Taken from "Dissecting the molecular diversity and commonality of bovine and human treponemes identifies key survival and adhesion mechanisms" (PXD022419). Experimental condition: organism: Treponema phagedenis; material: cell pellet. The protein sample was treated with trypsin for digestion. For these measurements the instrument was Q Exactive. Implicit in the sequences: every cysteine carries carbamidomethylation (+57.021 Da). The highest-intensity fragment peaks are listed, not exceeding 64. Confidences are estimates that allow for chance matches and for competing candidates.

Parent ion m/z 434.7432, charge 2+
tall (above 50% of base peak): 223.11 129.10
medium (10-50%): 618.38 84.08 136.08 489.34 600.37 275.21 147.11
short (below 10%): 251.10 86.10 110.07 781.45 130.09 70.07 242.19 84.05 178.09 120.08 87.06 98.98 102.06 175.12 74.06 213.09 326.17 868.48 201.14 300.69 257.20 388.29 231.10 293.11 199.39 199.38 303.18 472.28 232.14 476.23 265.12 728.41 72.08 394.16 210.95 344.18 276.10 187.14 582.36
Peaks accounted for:
- 147.11: y1
- 275.21: y2
- 388.29: y3
- 489.34: y4
- 618.38: y5
- 781.45: y6
- 251.10: b2
- 129.10: y1-H2O
- 130.09: y1-NH3
- 257.20: y2-H2O
- 600.37: y5-H2O
- 300.69: y5-H2O^2
- 223.11: a2
- 868.48: precursor
- 213.09: int. ET-H2O
- 231.10: int. ET
- 242.19: int. LK
- 265.12: int. YE-CO
- 293.11: int. YE
- 326.17: int. ETL-H2O
- 344.18: int. ETL
- 394.16: int. YET
- 472.28: int. ETLK
- 74.06: immonium T
- 84.05: immonium E-H2O
- 84.08: immonium K-NH3
- 86.10: immonium L/I
- 102.06: immonium E
- 136.08: immonium Y
Candidates, best first:
1. SYETLKK	very strong
Modifications: none
Chemical formula: C39H65N9O13
Mass error: +1.9 ppm
Bonds covered: 6 of 6
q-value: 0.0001
Protein: Chromosome partition protein Smc (smc, A0A0B7GWL8)
Precursor neutral mass: 867.472 Da